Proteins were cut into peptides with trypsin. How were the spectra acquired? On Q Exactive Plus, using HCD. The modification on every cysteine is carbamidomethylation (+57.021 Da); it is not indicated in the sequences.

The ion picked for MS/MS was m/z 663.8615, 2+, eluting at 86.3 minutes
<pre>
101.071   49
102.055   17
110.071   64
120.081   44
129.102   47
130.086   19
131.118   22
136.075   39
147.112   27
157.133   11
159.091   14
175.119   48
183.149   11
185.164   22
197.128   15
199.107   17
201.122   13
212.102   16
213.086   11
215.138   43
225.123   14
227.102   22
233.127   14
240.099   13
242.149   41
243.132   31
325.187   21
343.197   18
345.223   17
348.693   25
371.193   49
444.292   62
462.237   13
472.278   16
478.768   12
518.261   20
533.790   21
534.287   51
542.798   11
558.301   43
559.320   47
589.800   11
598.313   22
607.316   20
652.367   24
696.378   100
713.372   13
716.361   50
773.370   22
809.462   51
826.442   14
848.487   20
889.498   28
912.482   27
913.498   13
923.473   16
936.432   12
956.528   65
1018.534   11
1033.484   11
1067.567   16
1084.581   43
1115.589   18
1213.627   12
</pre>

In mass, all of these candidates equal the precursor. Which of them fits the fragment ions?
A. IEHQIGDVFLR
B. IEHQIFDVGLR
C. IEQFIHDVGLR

C fits best.

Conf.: high, 99%
Assigned peaks: 101.071 = immonium Q; 102.055 = immonium E; 110.071 = immonium H; 120.081 = immonium F; 175.119 = y1; 215.138 = a2; 225.123 = b2-H2O; 243.132 = b2; 343.197 = a3; 345.223 = y3; 348.693 = y6++; 371.193 = b3; 444.292 = y4; 478.768 = y8++; 518.261 = b4; 533.790 = y9-H2O++; 534.287 = y9-NH3++; 542.798 = y9++; 559.320 = y5; 598.313 = y10-H2O++; 607.316 = y10++; 696.378 = y6; 809.462 = y7; 956.528 = y8; 1067.567 = y9-NH3; 1084.581 = y9; 1213.627 = y10